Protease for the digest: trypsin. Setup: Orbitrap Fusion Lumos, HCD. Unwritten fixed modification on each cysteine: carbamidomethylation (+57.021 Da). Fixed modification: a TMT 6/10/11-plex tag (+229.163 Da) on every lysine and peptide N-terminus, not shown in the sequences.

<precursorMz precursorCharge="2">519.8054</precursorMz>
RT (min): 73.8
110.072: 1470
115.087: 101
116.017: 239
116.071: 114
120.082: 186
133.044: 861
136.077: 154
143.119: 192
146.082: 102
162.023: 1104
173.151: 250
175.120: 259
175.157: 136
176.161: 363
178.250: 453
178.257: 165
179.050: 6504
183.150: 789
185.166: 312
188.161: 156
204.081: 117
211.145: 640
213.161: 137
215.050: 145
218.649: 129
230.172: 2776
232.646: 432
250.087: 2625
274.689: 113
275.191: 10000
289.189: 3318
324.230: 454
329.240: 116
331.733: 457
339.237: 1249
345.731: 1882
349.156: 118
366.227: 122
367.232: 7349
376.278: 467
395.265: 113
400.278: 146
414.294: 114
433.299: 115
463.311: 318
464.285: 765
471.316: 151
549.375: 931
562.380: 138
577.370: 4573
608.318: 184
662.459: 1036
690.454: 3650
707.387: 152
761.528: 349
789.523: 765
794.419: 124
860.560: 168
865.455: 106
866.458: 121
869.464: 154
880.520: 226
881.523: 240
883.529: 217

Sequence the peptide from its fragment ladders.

Precursor (2+) at m/z 519.8054: neutral mass 1037.596 Da.

Beginning at water plus a proton (19.018), read the y ions from the C-terminus:
y1 179.050: +160.032 = C(+57.02)
y2 250.087: +71.037 = A
y3 349.156: +99.069 = V
Delta (MH+ - last y): 689.45 = residues left unassigned

b ladder, starting at 1.007 for a proton, read from the N-terminus:
b1 367.232: +366.225 = H with the terminal +229.16
b2 464.285: +97.053 = P
b3 577.370: +113.085 = L/I
b4 690.454: +113.084 = L/I
b5 789.523: +99.069 = V
b6 860.560: +71.037 = A
The last b ion falls 160.03 short of MH+ minus water, which corresponds to C(+57.02)

HPLLVAC is the matched peptide, and its calculated mass is 1037.589 Da. These steps cannot tell L from I.

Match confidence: 98%
Peaks accounted for: 110.07: immonium H; 133.04: immonium C(cam); 179.05: y1; 183.15: int(PL-CO); 185.17: int(LV-CO); 211.15: int(PL); 213.16: int(LV); 230.17: intact tag; 250.09: y2; 324.23: int(PLL); 339.24: a1; 345.73: b4(2+); 349.16: y3; 367.23: b1; 395.27: b5(2+); 464.29: b2; 549.38: a3; 577.37: b3; 662.46: a4; 690.45: b4; 761.53: a5; 789.52: b5; 860.56: b6